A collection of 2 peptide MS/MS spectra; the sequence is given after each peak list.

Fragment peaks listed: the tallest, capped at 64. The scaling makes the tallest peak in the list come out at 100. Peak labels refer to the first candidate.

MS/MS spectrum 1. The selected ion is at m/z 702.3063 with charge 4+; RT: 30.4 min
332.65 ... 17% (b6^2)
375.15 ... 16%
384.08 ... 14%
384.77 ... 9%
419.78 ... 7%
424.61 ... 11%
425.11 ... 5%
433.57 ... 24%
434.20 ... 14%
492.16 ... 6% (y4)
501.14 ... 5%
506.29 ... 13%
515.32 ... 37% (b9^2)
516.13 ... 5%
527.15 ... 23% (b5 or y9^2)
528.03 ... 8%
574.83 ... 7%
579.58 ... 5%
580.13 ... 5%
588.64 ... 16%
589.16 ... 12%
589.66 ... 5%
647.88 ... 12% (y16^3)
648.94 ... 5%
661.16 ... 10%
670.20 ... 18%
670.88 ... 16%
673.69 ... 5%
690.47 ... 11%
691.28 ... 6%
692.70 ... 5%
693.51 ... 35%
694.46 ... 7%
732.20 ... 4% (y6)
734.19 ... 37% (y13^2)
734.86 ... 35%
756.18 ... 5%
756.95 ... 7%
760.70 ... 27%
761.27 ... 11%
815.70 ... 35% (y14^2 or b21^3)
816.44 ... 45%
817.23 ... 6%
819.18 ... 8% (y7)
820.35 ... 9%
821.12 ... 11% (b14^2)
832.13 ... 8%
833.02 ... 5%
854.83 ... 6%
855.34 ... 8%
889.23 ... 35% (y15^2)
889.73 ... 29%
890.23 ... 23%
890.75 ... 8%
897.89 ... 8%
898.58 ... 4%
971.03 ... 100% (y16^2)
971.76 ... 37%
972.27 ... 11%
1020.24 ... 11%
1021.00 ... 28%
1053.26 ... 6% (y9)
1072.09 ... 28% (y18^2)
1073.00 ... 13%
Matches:
1) SRPAN(deam)HCVYFYGDEISFSCHETSR (probable, 90%)

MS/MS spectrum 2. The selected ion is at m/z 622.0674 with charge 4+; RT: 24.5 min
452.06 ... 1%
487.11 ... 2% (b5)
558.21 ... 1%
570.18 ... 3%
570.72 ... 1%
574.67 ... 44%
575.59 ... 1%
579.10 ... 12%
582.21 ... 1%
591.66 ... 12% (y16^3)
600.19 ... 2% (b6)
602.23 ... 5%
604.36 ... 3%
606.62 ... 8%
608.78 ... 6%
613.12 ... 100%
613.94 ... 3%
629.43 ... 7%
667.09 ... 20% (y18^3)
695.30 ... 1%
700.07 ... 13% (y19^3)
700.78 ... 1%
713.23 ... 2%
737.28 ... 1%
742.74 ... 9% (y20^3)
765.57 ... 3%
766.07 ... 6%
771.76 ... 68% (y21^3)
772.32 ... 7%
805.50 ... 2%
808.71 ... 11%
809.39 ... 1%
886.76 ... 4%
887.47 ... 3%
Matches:
1) ATSQVLLPSKDVMQGTDEHVVCK (probable, 90%)

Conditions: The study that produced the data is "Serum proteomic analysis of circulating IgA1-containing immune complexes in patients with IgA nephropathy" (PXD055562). Sample from Homo sapiens. Protein cleavage by trypsin. Instrument = LTQ Orbitrap Velos. MS2 resolution: low (0.5 m/z tolerance).